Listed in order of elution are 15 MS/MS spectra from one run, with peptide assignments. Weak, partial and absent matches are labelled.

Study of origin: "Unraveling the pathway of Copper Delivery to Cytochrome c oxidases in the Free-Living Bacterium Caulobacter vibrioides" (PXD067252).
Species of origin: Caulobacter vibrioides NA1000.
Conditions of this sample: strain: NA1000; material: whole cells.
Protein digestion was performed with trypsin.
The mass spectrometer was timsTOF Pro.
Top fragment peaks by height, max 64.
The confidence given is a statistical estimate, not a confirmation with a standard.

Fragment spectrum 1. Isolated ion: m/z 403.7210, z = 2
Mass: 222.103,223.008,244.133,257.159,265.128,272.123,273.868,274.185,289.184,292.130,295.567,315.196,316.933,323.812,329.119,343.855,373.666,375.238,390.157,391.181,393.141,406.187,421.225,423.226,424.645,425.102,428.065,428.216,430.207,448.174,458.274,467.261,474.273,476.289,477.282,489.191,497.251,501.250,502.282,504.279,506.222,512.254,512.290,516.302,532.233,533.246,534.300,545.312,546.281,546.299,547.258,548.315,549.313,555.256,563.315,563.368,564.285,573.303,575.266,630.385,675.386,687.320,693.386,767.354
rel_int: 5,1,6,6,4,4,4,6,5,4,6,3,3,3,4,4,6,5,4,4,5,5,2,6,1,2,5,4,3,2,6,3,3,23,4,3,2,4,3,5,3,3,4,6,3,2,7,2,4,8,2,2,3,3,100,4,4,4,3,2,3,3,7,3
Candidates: {"DKSTTVR": "98%"}
Formula: C32H59N11O13; Calculated mass: 805.4294 Da; Mass error: -2.4 ppm
Fragment annotation:
y2+ 274.185
y3+ 375.238
y4+ 476.289
y5+ 563.315
b2+ 244.133
b5+ 533.246
y2-NH3+ 257.159
y4-H2O+ 458.274
y5-H2O+ 545.312
y5-NH3+ 546.281

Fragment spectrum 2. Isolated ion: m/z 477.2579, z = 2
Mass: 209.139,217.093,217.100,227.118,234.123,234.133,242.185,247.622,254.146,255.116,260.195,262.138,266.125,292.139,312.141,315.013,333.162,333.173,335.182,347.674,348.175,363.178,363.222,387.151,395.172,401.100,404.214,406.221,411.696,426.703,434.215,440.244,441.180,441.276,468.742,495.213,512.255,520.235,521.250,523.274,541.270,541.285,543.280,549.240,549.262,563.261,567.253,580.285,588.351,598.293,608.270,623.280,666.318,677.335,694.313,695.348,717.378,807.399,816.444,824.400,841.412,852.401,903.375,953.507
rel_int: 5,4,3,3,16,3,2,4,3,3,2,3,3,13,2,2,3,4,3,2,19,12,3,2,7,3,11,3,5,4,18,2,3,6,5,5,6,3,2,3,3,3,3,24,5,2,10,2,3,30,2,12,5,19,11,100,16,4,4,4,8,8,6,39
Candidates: {"HVEEQALK": "90%"}
Formula: C41H68N12O14; Calculated mass: 952.4978 Da; Mass error: +3.6 ppm
Fragment annotation:
y2+ 260.195
y6+ 717.378
y7+ 816.444
b4+ 495.213
b5+ 623.280
b5++ 312.141
b6+ 694.313
b7+ 807.399
y2-H2O+ 242.185
a2+ 209.139
a6+ 666.318
precursor-NH3++ 468.742
precursor+ 953.507

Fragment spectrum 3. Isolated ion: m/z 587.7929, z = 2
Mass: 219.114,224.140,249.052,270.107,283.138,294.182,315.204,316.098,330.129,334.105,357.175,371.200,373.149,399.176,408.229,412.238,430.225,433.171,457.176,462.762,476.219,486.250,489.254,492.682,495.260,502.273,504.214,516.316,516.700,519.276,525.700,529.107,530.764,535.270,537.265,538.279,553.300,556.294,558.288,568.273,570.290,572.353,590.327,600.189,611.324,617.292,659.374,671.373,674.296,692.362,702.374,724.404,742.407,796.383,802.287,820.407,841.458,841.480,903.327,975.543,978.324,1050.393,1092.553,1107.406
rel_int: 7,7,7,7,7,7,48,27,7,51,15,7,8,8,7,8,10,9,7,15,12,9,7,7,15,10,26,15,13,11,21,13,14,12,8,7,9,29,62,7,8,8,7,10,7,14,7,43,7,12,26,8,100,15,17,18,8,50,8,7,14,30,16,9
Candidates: {"DAM[Oxidation]VALGADPAK": "99%"}
Formula: C49H83N13O18S; Calculated mass: 1173.5700 Da; Mass error: +1.1 ppm
Fragment annotation:
y3+ 315.204
y4+ 430.225
y6+ 558.288
y7+ 671.373
y8+ 742.407
y9+ 841.480
b3+ 334.105
b4+ 433.171
b5+ 504.214
b6+ 617.292
y8-H2O+ 724.404
y9-H2O++ 412.238
y10-NH3++ 486.250
b3-CH4SO+ 270.107
b3-H2O+ 316.098
b6-CH4SO+ 553.300
b9-CH4SO+ 796.383
a5+ 476.219
internal LGAD 357.175

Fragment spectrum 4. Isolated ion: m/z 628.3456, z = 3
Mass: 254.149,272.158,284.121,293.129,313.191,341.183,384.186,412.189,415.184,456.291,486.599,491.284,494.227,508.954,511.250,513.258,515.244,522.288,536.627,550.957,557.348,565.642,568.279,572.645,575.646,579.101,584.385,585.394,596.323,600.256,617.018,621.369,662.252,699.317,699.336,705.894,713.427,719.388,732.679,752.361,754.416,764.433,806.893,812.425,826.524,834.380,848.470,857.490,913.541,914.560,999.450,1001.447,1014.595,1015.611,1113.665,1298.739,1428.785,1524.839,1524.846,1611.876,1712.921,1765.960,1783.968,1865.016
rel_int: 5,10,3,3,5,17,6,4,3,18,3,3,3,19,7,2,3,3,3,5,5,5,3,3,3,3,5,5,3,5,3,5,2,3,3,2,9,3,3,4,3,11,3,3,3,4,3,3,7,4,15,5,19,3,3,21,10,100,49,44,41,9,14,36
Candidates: {"VATSPEGQVTSIEKPLAR": "99%"}
Formula: C81H139N23O28; Calculated mass: 1882.0160 Da; Mass error: -0.5 ppm
Fragment annotation:
y4+ 456.291
y5+ 584.385
y6+ 713.427
y7+ 826.524
y8+ 913.541
y9+ 1014.595
y10+ 1113.665
y11++ 621.369
y12+ 1298.739
y14+ 1524.839
y15+ 1611.876
y16+ 1712.921
y17+ 1783.968
b3+ 272.158
y13-NH3++ 705.894
y14-NH3++ 754.416
y17-H2O+ 1765.960
b3-H2O+ 254.149
b4-H2O+ 341.183
b8-H2O+ 752.361
internal TSPE 415.184
internal PEGQV 511.250

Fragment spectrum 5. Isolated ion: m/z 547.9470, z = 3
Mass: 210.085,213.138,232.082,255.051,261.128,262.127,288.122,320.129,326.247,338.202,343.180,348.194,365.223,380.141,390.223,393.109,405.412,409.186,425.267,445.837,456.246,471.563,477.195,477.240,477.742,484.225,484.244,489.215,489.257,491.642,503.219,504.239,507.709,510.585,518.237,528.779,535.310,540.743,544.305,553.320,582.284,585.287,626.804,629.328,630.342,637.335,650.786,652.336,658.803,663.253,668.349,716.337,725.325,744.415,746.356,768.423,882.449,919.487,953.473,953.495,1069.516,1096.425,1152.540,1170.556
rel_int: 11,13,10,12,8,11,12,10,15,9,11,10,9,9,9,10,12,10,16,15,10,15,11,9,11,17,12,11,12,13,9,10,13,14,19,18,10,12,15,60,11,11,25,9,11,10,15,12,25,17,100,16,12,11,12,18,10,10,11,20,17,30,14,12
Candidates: {"IVLM[Oxidation]TDADVDGAHIR": "99%"}
Formula: C69H116N20O24S; Calculated mass: 1640.8192 Da; Mass error: -0.0 ppm
Fragment annotation:
y3+ 425.267
y3++ 213.138
y5+ 553.320
y6+ 668.349
y8+ 882.449
y9+ 953.473
y9++ 477.240
y11++ 585.287
y12++ 658.803
b3+ 326.247
y11-NH3+ 1152.540
y12-CH4SO++ 626.804
internal TDA 288.122
y9++ isotope 477.742

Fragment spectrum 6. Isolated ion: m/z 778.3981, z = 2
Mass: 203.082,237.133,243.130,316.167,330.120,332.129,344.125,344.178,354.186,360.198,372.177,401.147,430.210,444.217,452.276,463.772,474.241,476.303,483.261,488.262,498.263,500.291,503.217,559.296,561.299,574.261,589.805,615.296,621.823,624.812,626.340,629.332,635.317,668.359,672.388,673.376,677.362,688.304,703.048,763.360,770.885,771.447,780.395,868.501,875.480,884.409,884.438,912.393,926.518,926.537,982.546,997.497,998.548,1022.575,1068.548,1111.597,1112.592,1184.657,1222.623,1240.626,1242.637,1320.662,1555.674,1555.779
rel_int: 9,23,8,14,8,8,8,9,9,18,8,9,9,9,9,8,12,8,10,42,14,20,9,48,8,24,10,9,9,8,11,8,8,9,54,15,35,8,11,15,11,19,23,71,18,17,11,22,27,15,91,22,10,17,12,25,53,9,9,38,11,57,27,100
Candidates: {"AMLEEGGPVLAQGQR": "99%"}
Formula: C65H110N20O22S; Calculated mass: 1554.7824 Da; Mass error: -0.5 ppm
Fragment annotation:
y3+ 360.198
y4+ 488.262
y5+ 559.296
y6+ 672.388
y7+ 771.447
y8+ 868.501
y10+ 982.546
y11+ 1111.597
y12+ 1240.626
y13++ 677.362
b2+ 203.082
b3+ 316.167
b5+ 574.261
b7+ 688.304
b9+ 884.409
b10+ 997.497
b11+ 1068.548
y10-NH3++ 483.261
y12-H2O+ 1222.623
y13-H2O++ 668.359
internal LEE 372.177
internal MLEE 503.217

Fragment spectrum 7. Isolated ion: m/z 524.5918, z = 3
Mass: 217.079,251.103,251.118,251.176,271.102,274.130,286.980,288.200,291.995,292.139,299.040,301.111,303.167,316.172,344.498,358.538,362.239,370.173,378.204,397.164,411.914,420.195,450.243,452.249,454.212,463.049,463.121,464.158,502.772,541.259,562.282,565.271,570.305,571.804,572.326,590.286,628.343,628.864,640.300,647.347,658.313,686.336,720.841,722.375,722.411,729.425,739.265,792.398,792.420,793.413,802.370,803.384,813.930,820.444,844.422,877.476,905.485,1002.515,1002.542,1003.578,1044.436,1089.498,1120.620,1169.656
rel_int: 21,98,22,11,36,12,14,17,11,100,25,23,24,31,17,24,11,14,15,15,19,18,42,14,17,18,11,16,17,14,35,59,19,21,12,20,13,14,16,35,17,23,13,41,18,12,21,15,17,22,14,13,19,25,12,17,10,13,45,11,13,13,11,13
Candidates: {"DYPGHPLAGVDFQR": "99%"}
Formula: C71H102N20O21; Calculated mass: 1570.7528 Da; Mass error: +0.5 ppm
Fragment annotation:
y3+ 450.243
y4+ 565.271
y7+ 792.398
y8+ 905.485
y9+ 1002.542
y10++ 570.305
y12++ 647.347
y4-H2O++ 274.130
a2+ 251.103
internal PGH 292.139

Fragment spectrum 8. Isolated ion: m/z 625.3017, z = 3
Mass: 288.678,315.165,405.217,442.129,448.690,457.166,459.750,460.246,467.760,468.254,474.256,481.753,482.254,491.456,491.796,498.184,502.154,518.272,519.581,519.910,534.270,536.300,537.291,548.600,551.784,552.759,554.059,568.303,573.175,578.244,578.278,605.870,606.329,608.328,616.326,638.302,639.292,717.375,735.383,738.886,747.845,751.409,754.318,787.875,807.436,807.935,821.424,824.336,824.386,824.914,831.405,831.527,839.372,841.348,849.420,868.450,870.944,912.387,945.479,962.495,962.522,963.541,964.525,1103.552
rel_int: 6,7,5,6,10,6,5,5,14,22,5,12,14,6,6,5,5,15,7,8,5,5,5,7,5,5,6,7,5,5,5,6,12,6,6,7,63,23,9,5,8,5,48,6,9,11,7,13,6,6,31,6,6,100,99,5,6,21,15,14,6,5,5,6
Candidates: {"EGLVHAGANLASDGEMFR": "90%"}
Formula: C79H124N24O27S; Calculated mass: 1872.8788 Da; Mass error: +2.4 ppm
Fragment annotation:
y5+ 639.292
y6+ 754.318
y7+ 841.348
y8+ 912.387
y15++ 787.875
b8+ 735.383
b9+ 849.420
b10+ 962.495
b10++ 481.753
y7-NH3+ 824.336
b5-H2O+ 518.272
b8-H2O+ 717.375
b9-H2O+ 831.405
b10-NH3+ 945.479
b12-NH3+ 1103.552
b12-H2O++ 551.784
b14-NH3++ 638.302
a9+ 821.424
b10++ isotope 482.254

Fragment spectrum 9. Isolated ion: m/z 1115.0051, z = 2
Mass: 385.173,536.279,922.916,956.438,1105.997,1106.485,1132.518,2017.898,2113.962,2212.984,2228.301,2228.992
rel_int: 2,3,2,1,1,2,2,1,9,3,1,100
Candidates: {"DPATPQFTDHYFTGDYPTR": "60%", "something else": "40%"}
Fragment annotation:
y4+ 536.279
y8+ 956.438
y15++ 922.916
y18+ 2113.962
b4+ 385.173
precursor-H2O++ 1105.997
precursor-NH3++ 1106.485
precursor+ 2228.992

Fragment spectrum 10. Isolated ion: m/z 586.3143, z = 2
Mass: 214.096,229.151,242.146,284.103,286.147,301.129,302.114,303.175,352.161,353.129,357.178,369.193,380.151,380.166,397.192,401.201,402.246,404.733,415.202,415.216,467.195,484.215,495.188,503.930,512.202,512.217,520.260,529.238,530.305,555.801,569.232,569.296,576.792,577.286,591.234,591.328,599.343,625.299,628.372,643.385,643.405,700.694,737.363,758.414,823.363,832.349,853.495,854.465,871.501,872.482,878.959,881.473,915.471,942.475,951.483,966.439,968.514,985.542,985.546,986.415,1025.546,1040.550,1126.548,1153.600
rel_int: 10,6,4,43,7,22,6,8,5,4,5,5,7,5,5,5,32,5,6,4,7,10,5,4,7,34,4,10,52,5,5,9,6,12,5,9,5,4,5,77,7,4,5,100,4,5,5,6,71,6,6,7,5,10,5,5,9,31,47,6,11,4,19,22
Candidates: {"WNLDLQVQR": "99%"}
Formula: C52H82N16O15; Calculated mass: 1170.6146 Da; Mass error: -0.4 ppm
Fragment annotation:
y2+ 303.175
y3+ 402.246
y4+ 530.305
y5+ 643.385
y6+ 758.414
y7+ 871.501
y8+ 985.542
b2+ 301.129
b4+ 529.238
y2-NH3+ 286.147
y7-H2O+ 853.495
y7-NH3+ 854.465
y8-NH3+ 968.514
b2-NH3+ 284.103
b3-NH3+ 397.192
b4-NH3+ 512.217
b5-NH3+ 625.299
internal DLQ 357.178

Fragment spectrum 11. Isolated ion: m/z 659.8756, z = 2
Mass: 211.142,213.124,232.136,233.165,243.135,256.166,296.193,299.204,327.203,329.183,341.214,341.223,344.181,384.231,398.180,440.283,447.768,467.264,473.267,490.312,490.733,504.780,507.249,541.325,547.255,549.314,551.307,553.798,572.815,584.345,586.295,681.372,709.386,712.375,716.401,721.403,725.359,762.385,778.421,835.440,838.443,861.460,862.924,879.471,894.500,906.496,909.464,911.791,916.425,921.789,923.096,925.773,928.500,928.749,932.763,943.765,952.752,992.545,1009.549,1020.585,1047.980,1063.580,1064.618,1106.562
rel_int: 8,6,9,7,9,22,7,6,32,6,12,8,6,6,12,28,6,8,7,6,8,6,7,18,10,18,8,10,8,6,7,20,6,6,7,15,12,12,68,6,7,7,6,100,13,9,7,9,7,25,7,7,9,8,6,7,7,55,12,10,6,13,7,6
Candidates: {"GVVAITGATGFLGR": "90%"}
Formula: C59H99N17O17; Calculated mass: 1317.7405 Da; Mass error: -2.9 ppm
Fragment annotation:
y5+ 549.314
y7+ 721.403
y8+ 778.421
y9+ 879.471
y10+ 992.545
y11+ 1063.580
b3+ 256.166
b4+ 327.203
b5+ 440.283
b6+ 541.325
y9-H2O+ 861.460

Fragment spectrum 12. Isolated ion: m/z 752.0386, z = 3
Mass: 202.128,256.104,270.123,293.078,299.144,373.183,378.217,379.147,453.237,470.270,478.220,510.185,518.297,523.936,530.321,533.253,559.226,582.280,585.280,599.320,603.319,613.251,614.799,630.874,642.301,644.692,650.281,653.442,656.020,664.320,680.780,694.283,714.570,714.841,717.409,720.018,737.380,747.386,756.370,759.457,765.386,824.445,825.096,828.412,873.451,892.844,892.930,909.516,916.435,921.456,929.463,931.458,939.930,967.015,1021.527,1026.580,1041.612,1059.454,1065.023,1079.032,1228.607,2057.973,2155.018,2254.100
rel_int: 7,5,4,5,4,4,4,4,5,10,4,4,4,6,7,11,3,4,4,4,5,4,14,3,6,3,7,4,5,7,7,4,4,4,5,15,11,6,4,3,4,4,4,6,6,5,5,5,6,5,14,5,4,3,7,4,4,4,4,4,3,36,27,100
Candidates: {"VPAEWSGWLHYTLDEPPTR": "90%"}
Formula: C105H148N26O30; Calculated mass: 2253.0855 Da; Mass error: +3.8 ppm
Fragment annotation:
y4+ 470.270
y5+ 599.320
y10+ 1228.607
y10++ 614.799
y15++ 929.463
y17+ 2057.973
y18+ 2155.018
b10++ 582.280
b14++ 828.412
b15++ 892.930
y4-NH3+ 453.237
precursor+ 2254.100

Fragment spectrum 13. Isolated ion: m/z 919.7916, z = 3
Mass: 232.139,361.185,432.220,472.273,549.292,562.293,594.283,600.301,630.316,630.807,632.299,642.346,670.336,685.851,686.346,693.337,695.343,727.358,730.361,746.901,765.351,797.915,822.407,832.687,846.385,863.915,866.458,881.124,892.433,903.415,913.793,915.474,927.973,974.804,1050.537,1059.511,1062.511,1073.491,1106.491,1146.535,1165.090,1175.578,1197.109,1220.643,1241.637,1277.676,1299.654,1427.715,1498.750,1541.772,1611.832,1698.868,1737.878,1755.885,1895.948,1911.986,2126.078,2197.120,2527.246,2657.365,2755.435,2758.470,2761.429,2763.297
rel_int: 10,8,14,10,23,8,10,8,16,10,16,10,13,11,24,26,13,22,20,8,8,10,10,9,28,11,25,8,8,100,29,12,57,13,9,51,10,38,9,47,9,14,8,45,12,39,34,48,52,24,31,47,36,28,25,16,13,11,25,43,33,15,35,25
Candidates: {"QTRPTDASTDLLAGALSGVGDVAEAEGR": "99%"}
Formula: C113H189N35O45; Calculated mass: 2756.3577 Da; Mass error: -1.7 ppm
Fragment annotation:
y2+ 232.139
y3+ 361.185
y4+ 432.220
y6+ 632.299
y8+ 846.385
y9+ 903.415
y11+ 1059.511
y12+ 1146.535
y13++ 630.316
b10+ 1073.491
b12+ 1299.654
b13++ 685.851
b14+ 1427.715
b15+ 1498.750
b16+ 1611.832
b17+ 1698.868
b18+ 1755.885
b19++ 927.973
b20+ 1911.986
b22+ 2126.078
b23+ 2197.120
b16-NH3++ 797.915
b18-H2O+ 1737.878
precursor-H2O+++ 913.793

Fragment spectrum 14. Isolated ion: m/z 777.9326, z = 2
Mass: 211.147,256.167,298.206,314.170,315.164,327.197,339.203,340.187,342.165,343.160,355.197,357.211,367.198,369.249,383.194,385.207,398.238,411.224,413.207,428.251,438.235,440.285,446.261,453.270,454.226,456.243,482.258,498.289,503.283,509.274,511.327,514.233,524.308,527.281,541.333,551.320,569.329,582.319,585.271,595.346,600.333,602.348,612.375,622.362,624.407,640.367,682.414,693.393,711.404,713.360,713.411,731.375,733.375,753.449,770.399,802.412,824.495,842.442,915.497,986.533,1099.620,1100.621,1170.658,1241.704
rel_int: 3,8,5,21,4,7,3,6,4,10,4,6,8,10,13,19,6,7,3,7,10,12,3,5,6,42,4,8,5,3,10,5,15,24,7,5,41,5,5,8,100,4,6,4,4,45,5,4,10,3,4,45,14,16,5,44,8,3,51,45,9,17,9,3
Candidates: {"ALEAALALAMPGVEAK": "99%"}
Formula: C69H119N17O21S; Calculated mass: 1553.8487 Da; Mass error: +1.2 ppm
Fragment annotation:
y4+ 446.261
y5+ 503.283
y6+ 600.333
y7+ 731.375
y8+ 802.412
y9+ 915.497
y10+ 986.533
y11+ 1099.620
y12+ 1170.658
b3+ 314.170
b4+ 385.207
b5+ 456.243
b6+ 569.329
b7+ 640.367
b8+ 753.449
y4-H2O+ 428.251
y6-H2O+ 582.319
y7-H2O+ 713.360
b4-H2O+ 367.198
b5-H2O+ 438.235
b6-H2O+ 551.320
b7-H2O+ 622.362
a4+ 357.211
a6+ 541.333
a7+ 612.375
internal AAL 256.167
internal ALAL 369.249
internal PGVE 383.194
internal PGVEA 454.226

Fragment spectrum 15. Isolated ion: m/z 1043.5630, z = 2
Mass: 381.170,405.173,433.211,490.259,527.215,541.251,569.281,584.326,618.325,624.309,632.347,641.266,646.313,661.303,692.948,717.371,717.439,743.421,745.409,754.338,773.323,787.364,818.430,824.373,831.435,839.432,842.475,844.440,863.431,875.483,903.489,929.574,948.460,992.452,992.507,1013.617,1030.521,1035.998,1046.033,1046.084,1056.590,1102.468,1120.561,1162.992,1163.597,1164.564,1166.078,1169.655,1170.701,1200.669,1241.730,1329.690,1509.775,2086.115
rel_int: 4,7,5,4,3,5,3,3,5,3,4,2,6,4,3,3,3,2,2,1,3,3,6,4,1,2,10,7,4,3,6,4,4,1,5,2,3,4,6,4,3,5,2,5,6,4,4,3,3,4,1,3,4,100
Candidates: {"FPSTNVAEALTIVPGVTVDR": "90%"}
Formula: C93H152N24O30; Calculated mass: 2085.1106 Da; Mass error: +0.4 ppm
Fragment annotation:
y4+ 490.259
y8+ 842.475
y10+ 1056.590
b4+ 433.211
b6+ 646.313
b10+ 1030.521
a6+ 618.325
precursor+ 2086.115